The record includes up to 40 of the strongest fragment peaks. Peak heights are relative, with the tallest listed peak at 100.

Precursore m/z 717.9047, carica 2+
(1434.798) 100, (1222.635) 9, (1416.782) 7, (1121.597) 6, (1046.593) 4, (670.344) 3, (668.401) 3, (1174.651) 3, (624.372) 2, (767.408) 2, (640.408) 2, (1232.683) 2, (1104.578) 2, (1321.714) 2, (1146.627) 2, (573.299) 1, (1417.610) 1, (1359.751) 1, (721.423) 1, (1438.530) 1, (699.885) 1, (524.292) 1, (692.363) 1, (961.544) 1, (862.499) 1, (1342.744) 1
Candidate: IVTPRTPPPSQGKG
Confidence: secure, 99%
Not ruled out: none in contention
PTMs: none; Calculated mass: 1433.7991 Da; Precursor mass error: -2.9 ppm; Protein match: Myelin basic protein (Mbp, P04370); Protein positions: 224-237; Taxon: Mus musculus; Measured neutral mass: 1433.795 Da
Explained peaks: 573.299 [y6]; 640.408 [a6]; 668.401 [b6]; 670.344 [y7]; 767.408 [y8]; 862.499 [b8]; 1046.593 [b10]; 1104.578 [y11-NH3]; 1121.597 [y11]; 1174.651 [b11]; 1222.635 [y12]; 1321.714 [y13]; 1342.744 [b13-NH3]; 1359.751 [b13]; 1434.798 [p]

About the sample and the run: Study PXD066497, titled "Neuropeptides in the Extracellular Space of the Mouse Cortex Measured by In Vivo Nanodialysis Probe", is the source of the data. Organism: Mus musculus. Undigested sample; no protease applied. The measurements were made on timsTOF Pro.